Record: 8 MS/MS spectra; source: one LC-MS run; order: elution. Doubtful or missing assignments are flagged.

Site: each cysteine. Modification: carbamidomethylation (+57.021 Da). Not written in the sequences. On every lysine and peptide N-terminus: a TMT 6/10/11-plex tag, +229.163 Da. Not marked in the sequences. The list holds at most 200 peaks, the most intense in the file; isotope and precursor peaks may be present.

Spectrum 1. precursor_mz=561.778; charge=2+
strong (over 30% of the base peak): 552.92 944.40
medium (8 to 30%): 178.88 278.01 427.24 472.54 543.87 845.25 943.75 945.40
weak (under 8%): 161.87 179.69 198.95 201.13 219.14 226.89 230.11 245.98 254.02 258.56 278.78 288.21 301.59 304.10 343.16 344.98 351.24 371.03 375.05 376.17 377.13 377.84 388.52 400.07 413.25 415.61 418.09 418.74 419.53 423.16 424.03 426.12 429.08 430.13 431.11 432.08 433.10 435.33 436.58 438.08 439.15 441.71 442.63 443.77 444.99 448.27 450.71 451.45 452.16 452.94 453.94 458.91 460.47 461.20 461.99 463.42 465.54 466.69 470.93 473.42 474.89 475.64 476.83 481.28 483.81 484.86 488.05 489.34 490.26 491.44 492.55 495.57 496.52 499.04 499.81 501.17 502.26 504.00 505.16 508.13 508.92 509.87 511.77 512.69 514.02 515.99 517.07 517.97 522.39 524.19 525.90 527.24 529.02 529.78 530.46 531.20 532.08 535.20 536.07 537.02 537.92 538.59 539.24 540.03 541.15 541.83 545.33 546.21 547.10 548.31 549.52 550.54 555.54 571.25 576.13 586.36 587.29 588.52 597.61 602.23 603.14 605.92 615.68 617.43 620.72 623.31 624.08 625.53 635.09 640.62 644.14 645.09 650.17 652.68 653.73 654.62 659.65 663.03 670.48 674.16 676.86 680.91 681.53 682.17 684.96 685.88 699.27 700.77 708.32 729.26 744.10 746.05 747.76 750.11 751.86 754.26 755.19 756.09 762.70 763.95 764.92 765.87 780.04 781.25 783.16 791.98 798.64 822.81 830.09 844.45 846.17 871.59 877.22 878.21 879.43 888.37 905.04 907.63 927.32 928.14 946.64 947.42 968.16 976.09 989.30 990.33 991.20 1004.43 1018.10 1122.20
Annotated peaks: 944.40 (b6), 552.92 (parent-H2O 2+), 945.40 (b6 13C), 178.88 (y1), 845.25 (b5), 278.01 (y2), 846.17 (b5 13C), 571.25 (b3), 927.32 (b6-NH3), 438.08 (y3), 343.16 (b1), 928.14 (b6-NH3 13C)
Top candidate: LVENCVC
Confidence: good, 95%
Alternatives: none in contention
Modified residues: only the fixed ones; Molecular formula: C43[13C]4H80N11[15N]O15S2; Share of listed intensity explained: 45%; Protein: Catenin delta-1 (CTNND1, O60716); Protein's organism: Homo sapiens; Order not fixed by the main ion series: V2-E3

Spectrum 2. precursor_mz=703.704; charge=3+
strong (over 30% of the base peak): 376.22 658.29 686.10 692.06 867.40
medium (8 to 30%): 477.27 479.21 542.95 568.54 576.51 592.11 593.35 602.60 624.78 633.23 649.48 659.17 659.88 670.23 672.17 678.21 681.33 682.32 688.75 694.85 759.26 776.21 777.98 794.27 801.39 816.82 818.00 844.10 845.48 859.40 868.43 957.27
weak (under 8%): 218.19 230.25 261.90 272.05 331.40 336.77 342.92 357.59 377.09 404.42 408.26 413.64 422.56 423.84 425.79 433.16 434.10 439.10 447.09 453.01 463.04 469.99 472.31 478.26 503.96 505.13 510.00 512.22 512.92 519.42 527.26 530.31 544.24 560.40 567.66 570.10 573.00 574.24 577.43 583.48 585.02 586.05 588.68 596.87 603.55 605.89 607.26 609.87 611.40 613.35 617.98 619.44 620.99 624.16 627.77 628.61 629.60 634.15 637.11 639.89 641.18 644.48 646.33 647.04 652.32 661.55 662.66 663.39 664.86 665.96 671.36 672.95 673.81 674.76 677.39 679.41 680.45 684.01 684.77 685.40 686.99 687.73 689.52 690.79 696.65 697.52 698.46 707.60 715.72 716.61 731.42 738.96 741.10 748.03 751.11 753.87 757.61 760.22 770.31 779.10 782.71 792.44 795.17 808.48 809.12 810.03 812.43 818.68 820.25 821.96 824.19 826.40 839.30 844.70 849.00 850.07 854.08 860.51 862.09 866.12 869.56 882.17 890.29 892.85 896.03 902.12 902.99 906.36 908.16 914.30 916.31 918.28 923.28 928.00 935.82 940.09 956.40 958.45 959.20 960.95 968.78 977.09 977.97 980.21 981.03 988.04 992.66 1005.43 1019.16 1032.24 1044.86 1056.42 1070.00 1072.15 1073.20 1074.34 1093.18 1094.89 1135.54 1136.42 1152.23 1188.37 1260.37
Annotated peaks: 658.29 (b10 2+), 867.40 (b14 2+), 376.22 (y1), 477.27 (y2), 816.82 (b13 2+), 759.26 (b12 2+), 794.27 (y5), 576.51 (y8 2+), 776.21 (y5-H2O), 479.21 (b7 2+), 649.48 (b10-H2O 2+), 592.11 (y3), 633.23 (y9 2+), 795.17 (y5 13C), 377.09 (y1 13C), 478.26 (y2 13C)
Top candidate: ALESTILDNEDSDTK
Confidence: firm, 99%
Alternatives: none in contention
Modified residues: only the fixed ones; Molecular formula: C83[13C]8H151N19[15N]2O35; Share of listed intensity explained: 20%; Protein: Excitatory amino acid transporter 3 (SLC1A1, P43005); Protein's organism: Homo sapiens; Order not fixed by the main ion series: A1-I6, D8-E10, D11-S12

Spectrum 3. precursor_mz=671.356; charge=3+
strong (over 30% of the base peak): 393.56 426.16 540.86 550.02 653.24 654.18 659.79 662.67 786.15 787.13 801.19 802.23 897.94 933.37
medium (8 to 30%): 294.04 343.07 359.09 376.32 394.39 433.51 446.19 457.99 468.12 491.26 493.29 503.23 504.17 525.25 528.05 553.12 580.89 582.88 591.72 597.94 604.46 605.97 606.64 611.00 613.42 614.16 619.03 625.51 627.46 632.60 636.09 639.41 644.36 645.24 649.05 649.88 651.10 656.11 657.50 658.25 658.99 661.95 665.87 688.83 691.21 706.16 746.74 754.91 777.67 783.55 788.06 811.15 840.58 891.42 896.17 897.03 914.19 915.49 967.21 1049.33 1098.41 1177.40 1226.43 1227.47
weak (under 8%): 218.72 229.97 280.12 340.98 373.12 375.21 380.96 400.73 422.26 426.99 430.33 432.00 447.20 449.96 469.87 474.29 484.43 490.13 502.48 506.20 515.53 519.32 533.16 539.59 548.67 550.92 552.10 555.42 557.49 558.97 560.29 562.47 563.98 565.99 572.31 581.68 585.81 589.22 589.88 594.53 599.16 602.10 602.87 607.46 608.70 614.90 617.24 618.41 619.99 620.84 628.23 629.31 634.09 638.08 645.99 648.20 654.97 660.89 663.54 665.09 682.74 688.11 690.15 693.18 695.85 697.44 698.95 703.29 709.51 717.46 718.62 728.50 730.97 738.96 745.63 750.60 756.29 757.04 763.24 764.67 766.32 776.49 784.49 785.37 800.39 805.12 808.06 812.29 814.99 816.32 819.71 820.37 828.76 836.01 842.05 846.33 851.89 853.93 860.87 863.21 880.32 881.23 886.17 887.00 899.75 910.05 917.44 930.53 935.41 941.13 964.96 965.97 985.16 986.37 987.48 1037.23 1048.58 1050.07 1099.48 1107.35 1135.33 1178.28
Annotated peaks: 786.15 (y8), 540.86 (b8-H2O 2+), 801.19 (b5), 426.16 (b2-H2O), 393.56 (y8 2+), 662.67 (y13 2+ or b10 2+), 550.02 (b8 2+), 653.24 (b10-H2O 2+), 787.13 (y8 13C), 503.23 (y5), 1226.43 (b9), 914.19 (y9), 446.19 (y4), 359.09 (y3), 504.17 (y5 13C), 1098.41 (b8), 602.10 (y6), 688.11 (b4), 426.99 (b2-H2O 13C), 447.20 (y4 13C), 1099.48 (b8 13C)
Top candidate: DVDELPSLQPSVGSPSR
Confidence: firm, 99%
Alternatives: none in contention
Modified residues: only the fixed ones; Molecular formula: C83[13C]4H143N22[15N]O31; Share of listed intensity explained: 28%; Protein: Striatin (STRN, O43815); Protein's organism: Homo sapiens; Order not fixed by the main ion series: D1-E4, P6-L8, P10-S11, P15-R17

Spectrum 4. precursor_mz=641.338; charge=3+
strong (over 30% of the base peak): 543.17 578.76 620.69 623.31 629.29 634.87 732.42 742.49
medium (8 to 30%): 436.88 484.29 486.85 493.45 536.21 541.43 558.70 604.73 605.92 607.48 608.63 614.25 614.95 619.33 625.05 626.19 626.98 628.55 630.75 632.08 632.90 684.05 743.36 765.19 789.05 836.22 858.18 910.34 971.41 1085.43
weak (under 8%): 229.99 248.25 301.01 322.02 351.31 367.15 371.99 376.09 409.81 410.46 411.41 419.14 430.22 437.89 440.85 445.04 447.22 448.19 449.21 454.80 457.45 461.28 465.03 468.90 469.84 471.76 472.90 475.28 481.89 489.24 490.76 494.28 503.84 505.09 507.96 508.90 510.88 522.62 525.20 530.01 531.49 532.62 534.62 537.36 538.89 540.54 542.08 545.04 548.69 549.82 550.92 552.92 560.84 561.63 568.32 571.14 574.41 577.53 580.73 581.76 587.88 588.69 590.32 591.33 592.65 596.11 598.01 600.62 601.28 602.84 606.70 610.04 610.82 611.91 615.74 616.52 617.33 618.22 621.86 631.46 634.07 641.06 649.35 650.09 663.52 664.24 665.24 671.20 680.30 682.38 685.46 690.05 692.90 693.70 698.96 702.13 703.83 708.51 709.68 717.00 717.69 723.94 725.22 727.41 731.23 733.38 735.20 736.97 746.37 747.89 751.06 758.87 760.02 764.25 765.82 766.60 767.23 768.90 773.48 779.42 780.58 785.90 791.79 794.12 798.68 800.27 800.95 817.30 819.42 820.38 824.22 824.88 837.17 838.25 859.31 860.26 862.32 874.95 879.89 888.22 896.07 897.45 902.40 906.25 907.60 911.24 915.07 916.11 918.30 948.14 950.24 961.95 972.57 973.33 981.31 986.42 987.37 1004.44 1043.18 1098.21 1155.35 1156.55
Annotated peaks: 620.69 (b9-H2O 2+), 629.29 (b9 2+), 634.87 (parent-H2O 3+), 578.76 (b8 2+), 543.17 (b7 2+), 536.21 (y4), 836.22 (y7), 1085.43 (b7), 765.19 (y6), 537.36 (y4 13C), 837.17 (y7 13C)
Top candidate: LQ[Deamidated]EEELLATQVDM[Oxidation]R selected as M+1
Confidence: speculative, 35%
Alternatives: LQEEELLATQVDM[Oxidation]R selected as M+2 (speculative, 30%); something unlisted (speculative, 35%)

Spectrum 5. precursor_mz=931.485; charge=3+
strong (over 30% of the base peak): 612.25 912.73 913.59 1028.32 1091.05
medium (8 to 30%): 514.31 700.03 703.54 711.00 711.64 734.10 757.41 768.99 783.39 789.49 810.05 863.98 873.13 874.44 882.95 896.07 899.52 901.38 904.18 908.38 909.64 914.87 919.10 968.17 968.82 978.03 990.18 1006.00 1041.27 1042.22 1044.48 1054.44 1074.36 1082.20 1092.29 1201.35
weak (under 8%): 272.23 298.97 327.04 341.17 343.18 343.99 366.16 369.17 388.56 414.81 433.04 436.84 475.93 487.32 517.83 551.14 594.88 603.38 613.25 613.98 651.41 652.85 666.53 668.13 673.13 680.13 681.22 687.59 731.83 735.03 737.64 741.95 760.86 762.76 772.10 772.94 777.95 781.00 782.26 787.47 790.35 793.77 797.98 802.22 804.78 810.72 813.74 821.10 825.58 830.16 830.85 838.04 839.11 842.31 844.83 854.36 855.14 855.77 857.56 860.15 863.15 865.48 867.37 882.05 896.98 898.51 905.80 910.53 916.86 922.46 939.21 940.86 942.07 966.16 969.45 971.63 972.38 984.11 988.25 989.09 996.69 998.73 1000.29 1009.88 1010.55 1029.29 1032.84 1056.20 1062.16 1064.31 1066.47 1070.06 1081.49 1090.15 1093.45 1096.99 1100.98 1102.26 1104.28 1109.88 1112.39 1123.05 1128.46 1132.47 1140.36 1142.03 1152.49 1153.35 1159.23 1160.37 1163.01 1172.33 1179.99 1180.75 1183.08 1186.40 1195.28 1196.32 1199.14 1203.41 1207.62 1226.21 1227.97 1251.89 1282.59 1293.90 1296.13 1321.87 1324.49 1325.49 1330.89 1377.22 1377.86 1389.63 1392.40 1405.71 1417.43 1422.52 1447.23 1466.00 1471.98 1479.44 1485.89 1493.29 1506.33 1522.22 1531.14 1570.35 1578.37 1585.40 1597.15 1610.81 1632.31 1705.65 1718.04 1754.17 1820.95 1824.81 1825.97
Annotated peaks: 1091.05 (b20 2+), 612.25 (y6), 912.73 (b16 2+), 1028.32 (b9), 1041.27 (b19 2+), 882.95 (y17 2+), 1006.00 (b18 2+), 968.17 (y10), 700.03 (b5), 874.44 (y17-NH3 2+ or y17-H2O 2+), 1082.20 (b20-H2O 2+), 757.41 (b6), 514.31 (b3), 613.25 (y6 13C), 782.26 (y8), 1029.29 (b9 13C), 1824.81 (b16)
Top candidate: NAVGEGPSSPPQEVFVGEAVPTAAPR
Confidence: good, 90%
Alternatives: none in contention
Modified residues: only the fixed ones; Molecular formula: C120[13C]4H195N32[15N]O40; Share of listed intensity explained: 26%; Protein: Protein sidekick-2 (SDK2, Q58EX2); Protein's organism: Homo sapiens; Order not fixed by the main ion series: N1-V3, G4-E5, P7-S9, P10-V16, G17-E18, P21-R26

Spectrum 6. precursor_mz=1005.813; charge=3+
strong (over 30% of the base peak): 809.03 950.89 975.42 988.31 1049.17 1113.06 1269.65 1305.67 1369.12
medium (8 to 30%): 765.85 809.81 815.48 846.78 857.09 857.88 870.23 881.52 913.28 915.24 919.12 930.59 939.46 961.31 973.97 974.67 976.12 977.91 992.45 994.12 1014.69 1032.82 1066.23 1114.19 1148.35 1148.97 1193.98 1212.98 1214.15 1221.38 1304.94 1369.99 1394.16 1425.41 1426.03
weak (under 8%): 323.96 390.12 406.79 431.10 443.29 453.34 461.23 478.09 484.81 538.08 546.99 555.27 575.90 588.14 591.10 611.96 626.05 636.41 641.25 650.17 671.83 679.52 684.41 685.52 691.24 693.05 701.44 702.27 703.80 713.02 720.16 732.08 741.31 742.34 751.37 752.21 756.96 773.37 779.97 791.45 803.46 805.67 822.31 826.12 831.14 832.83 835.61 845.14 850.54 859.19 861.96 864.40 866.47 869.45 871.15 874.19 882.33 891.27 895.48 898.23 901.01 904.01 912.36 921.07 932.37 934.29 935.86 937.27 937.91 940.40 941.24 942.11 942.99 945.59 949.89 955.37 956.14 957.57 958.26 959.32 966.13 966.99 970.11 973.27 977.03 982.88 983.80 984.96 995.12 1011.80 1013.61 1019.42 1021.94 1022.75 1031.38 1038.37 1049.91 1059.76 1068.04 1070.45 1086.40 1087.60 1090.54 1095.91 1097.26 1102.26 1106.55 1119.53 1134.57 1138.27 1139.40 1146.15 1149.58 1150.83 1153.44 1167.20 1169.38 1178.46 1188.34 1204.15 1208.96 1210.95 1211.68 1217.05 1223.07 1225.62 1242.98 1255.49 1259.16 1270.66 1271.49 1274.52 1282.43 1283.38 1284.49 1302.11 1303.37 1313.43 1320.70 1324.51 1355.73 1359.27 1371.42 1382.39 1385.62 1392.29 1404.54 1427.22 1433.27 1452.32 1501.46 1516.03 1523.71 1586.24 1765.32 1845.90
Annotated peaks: 950.89 (b23 3+), 1369.12 (b22 2+), 1269.65 (b20 2+), 1049.17 (b16 2+), 975.42 (b15 2+), 1113.06 (b17 2+), 809.03 (b19 3+), 1212.98 (b19 2+), 913.28 (b22 3+), 1304.94 (b21 2+), 846.78 (b20 3+), 1148.35 (b18 2+), 1426.03 (b23 2+), 791.45 (y7), 684.41 (b4)
Top candidate: PEEVHHGEEEVETFAFQAEIAQLM[Oxidation]
Confidence: firm, 99%
Alternatives: none in contention
Modified residues: oxidation on M24; Molecular formula: C130[13C]4H200N31[15N]O45S; Share of listed intensity explained: 32%; Protein: Heat shock protein HSP 90-beta (HSP90AB1, P08238); Protein's organism: Homo sapiens; Order not fixed by the main ion series: P1-V4, H5-A15

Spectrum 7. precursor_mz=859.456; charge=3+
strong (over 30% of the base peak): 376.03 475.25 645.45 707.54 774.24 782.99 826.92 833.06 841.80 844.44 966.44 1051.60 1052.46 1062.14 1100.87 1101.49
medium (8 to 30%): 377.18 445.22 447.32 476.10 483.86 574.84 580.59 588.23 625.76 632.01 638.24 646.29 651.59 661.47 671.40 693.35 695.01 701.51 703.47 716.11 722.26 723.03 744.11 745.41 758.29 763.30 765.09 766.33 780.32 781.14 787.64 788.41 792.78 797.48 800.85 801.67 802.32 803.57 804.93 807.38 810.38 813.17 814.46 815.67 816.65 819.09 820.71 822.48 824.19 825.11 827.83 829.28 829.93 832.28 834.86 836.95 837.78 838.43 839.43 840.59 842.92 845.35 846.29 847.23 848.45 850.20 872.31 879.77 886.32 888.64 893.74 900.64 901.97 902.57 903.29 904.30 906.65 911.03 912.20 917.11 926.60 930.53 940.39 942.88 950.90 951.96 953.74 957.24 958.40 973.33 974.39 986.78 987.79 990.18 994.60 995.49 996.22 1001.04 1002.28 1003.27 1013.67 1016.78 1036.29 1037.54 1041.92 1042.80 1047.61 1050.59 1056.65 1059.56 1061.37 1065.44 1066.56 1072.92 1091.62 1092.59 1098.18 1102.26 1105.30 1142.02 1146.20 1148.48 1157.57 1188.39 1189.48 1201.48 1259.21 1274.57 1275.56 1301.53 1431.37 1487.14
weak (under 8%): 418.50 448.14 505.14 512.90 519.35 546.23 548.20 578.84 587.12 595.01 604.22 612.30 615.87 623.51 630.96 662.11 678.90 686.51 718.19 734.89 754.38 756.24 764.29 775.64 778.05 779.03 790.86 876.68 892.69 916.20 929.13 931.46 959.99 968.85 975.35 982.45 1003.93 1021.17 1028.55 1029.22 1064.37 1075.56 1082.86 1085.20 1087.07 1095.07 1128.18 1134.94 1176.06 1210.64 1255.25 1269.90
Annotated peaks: 1051.60 (b17 2+), 1101.49 (b18 2+), 376.03 (y1), 475.25 (y2), 966.44 (b15 2+), 645.45 (y4), 774.24 (y5), 903.29 (y6), 1002.28 (b7), 901.97 (b14 2+), 1301.53 (b9), 1188.39 (b8), 695.01 (y11 2+), 377.18 (y1 13C), 638.24 (y10 2+), 1275.56 (y10), 588.23 (y3), 476.10 (y2 13C), 646.29 (y4 13C), 959.99 (y15 2+)
Top candidate: LLDSESQWLEN[Deamidated]GAEEGIVK
Confidence: good, 90%
Alternatives: none in contention
Modified residues: deamidation on N11; Molecular formula: C108[13C]8H184N24[15N]2O39; Share of listed intensity explained: 18%; Protein: Palmitoyltransferase ZDHHC20 (ZDHHC20, Q5W0Z9); Protein's organism: Homo sapiens; Order not fixed by the main ion series: L1-S4, E5-Q7, E10-A13

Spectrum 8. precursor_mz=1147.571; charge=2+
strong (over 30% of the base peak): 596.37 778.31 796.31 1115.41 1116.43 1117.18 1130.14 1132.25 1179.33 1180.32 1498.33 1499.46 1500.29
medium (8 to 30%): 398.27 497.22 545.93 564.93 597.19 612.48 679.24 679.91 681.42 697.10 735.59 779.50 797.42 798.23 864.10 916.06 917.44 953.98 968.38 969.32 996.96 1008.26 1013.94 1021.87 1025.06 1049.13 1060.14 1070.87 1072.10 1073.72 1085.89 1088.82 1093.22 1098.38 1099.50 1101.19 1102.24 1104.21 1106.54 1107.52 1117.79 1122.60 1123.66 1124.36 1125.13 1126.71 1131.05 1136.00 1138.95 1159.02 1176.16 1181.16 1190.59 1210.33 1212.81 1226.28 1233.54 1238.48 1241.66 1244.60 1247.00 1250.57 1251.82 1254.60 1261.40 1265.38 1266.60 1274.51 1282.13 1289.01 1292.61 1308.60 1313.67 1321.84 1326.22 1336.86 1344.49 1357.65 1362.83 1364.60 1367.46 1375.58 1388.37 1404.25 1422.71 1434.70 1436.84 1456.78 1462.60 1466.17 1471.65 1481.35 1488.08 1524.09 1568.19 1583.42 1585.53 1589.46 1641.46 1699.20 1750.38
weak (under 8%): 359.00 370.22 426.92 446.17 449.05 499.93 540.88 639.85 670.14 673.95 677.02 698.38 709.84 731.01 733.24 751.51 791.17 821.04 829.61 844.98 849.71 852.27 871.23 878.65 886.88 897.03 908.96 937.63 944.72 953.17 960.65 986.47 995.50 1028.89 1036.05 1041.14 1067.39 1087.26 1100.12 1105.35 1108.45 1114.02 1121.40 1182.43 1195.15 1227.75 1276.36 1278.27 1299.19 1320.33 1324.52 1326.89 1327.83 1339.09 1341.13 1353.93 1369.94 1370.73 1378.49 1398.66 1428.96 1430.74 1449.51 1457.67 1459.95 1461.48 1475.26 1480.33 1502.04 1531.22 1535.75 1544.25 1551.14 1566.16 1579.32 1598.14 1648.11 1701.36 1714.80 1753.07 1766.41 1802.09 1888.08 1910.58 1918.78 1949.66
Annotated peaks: 796.31 (b6), 1115.41 (b9), 1179.33 (y10), 1498.33 (y13), 778.31 (b6-H2O), 596.37 (b4), 797.42 (b6 13C), 779.50 (b6-H2O 13C), 968.38 (b8), 1326.22 (y11), 398.27 (b2), 497.22 (b3), 679.24 (b5-H2O), 697.10 (b5), 597.19 (b4 13C), 545.93 (y5), 1585.53 (b13), 969.32 (b8 13C), 1949.66 (y18-H2O), 953.17 (y8), 370.22 (a2), 1918.78 (b16)
Top candidate: PAVVTVGDFPEEDYGLDEI
Confidence: firm, 99%
Alternatives: none in contention
Modified residues: only the fixed ones; Molecular formula: C101[13C]4H157N20[15N]O36; Share of listed intensity explained: 22%; Protein: Tubulin-folding cofactor B (TBCB, Q99426); Protein's organism: Homo sapiens; Order not fixed by the main ion series: P1-A2, G7-D8, P10-E11, E12-D13, G15-L16, D17-I19

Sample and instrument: The sample under study is from Homo sapiens. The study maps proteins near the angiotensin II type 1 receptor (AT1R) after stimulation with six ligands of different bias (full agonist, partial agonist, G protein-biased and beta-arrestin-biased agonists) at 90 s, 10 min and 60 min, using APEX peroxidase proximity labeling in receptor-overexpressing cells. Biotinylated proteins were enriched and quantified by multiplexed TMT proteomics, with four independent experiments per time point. Sample details: material: cells (streptavidin-enriched proximity-labeled proteins); genotype: doxycycline-inducible AT1R-APEX overexpression; extract: biotin-streptavidin enrichment; method: TMT multiplexed labeling, Orbitrap. The sample was digested using trypsin. Fragmentation mode: CID. The fragment scans are low resolution (about ±0.5 m/z).